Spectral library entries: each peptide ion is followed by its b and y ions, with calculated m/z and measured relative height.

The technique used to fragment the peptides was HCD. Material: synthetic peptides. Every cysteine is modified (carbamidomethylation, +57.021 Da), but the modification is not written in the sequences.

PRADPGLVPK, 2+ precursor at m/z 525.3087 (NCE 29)
147.113 10 y1
244.166 100 y2
254.161 1 b2
343.234 4 y3
354.195 2 b7²⁺
403.730 1 b8²⁺
440.225 44 b4
594.299 5 b6
610.392 17 y6
707.383 29 b7
806.452 88 b8

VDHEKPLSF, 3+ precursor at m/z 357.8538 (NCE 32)
166.086 100 y1
215.103 4 b2
253.118 21 y2
352.162 24 b3
429.229 4 y7²⁺
463.255 8 y4
481.204 32 b4
486.743 4 y8²⁺
591.350 4 y5
609.299 5 b5
720.393 7 y6

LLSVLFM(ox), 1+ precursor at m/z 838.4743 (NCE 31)
166.053 35 y1
313.122 100 y2
413.276 57 b4
426.206 73 y3
525.274 14 y4
526.360 30 b5
612.306 12 y5

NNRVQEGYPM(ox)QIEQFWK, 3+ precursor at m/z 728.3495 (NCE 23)
147.113 5 y1
333.192 4 y2
371.186 1 b6²⁺
385.194 1 b3
399.696 3 b7²⁺
480.261 2 y3
481.228 5 b8²⁺
484.263 2 b4
529.754 2 b9²⁺
563.273 1 y8²⁺
603.272 8 b10²⁺
608.319 3 y4
611.800 100 y9²⁺
667.301 4 b11²⁺
693.332 3 y10²⁺
721.842 1 y11²⁺
723.843 3 b12²⁺
737.362 9 y5
741.364 5 b6
786.364 1 y12²⁺
788.365 1 b13²⁺
798.385 12 b7
850.446 6 y6
852.394 1 b14²⁺
925.928 2 b15²⁺
961.449 56 b8
977.978 1 y15²⁺
978.504 7 y7
1018.968 1 b16²⁺
1125.540 3 y8
1205.537 2 b10
1222.593 17 y9
1333.595 1 b11

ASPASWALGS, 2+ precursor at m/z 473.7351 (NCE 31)
106.050 38 y1
159.076 46 b2
163.071 100 y2
276.155 18 y3
347.193 6 y4
600.278 10 b6
671.315 35 b7
784.399 8 b8
788.394 15 y8

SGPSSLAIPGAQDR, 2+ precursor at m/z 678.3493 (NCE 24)
175.119 1 y1
242.114 1 b3
290.146 1 y2
329.146 2 b4
416.178 3 b5
418.204 1 y3
489.242 1 y4
514.280 1 y10²⁺
529.262 5 b6
546.263 3 y5
600.299 16 b7
606.323 11 y12²⁺
634.833 1 y13²⁺
643.316 100 y6
713.383 24 b8
756.400 20 y7
810.436 1 b9
827.437 31 y8
867.457 1 b10
938.494 1 b11
940.521 10 y9
1027.553 5 y10
1114.585 1 y11
1181.580 1 b13

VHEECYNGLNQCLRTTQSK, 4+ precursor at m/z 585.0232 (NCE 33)
147.113 8 y1
234.145 17 y2
237.135 24 b2
248.114 1 b4²⁺
328.129 5 b5²⁺
360.704 2 y6²⁺
362.203 4 y3
366.177 16 b3
409.661 1 b6²⁺
412.544 1 y10³⁺
417.246 4 y7²⁺
450.238 1 y11³⁺
463.251 3 y4
466.682 1 b7²⁺
495.220 24 b4
497.261 10 y8²⁺
561.290 20 y9²⁺
618.312 100 y10²⁺
655.250 55 b5
674.854 19 y11²⁺
703.364 49 y12²⁺
720.400 6 y6
760.386 12 y13²⁺
818.314 13 b6
833.484 3 y7
841.918 1 y14²⁺
989.378 5 b8
993.515 8 y8
1121.573 2 y9
1235.616 2 y10

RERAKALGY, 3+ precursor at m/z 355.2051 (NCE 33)
182.081 100 y1
221.630 8 b3²⁺
239.103 26 y2
257.148 4 b4²⁺
286.151 5 b2
321.196 38 b5²⁺
356.714 37 b6²⁺
413.256 17 b7²⁺
441.767 44 b8²⁺
513.289 12 b4
641.384 3 b5
712.421 8 b6

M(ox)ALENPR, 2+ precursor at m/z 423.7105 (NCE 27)
175.119 18 y1
219.080 32 b2
272.172 33 y2
314.674 5 y5²⁺
332.164 22 b3
386.215 30 y3
515.257 84 y4
628.341 100 y5
699.378 38 y6

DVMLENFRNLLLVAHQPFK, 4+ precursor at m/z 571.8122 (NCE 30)
147.113 25 y1
215.103 100 b2
243.134 10 y6³⁺
328.679 9 y5²⁺
346.143 26 b3
364.198 13 y6²⁺
391.234 53 y3
413.732 12 y7²⁺
470.274 38 y8²⁺
526.816 9 y9²⁺
609.341 32 y15³⁺
647.035 46 y16³⁺
656.352 34 y5
690.715 66 y17³⁺
727.389 70 y6
826.457 83 y7
848.986 14 y14²⁺
913.507 53 y15²⁺
939.541 72 y8
970.049 18 y16²⁺

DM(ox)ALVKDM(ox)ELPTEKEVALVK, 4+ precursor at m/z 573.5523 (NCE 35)
147.113 100 y1
246.181 30 y2
263.070 76 b2
334.107 33 b3
359.265 9 y3
371.889 2 y10³⁺
393.758 11 y7²⁺
430.302 15 y4
447.191 6 b4
458.279 2 y8²⁺
468.712 1 b8²⁺
508.803 6 y9²⁺
529.371 14 y5
546.259 3 b5
557.329 56 y10²⁺
582.650 23 y15³⁺
613.871 13 y11²⁺
615.673 31 y16³⁺
653.367 26 y17³⁺
658.413 26 y6
674.354 5 b6
677.047 32 y18³⁺
678.393 8 y12²⁺
751.910 6 y13²⁺
809.424 9 y14²⁺
873.471 14 y15²⁺
915.551 6 y8
923.006 4 y16²⁺
1016.599 7 y9
1113.651 16 y10

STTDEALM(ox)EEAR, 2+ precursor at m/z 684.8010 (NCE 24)
175.119 27 y1
189.087 49 b2
246.156 34 y2
375.199 19 y3
405.162 27 b4
504.241 44 y4
534.204 15 b5
590.761 74 y10²⁺
605.241 14 b6
641.285 22 y11²⁺
651.277 100 y5
764.361 98 y6
835.398 82 y7
964.440 37 y8
1079.467 45 y9
1180.515 42 y10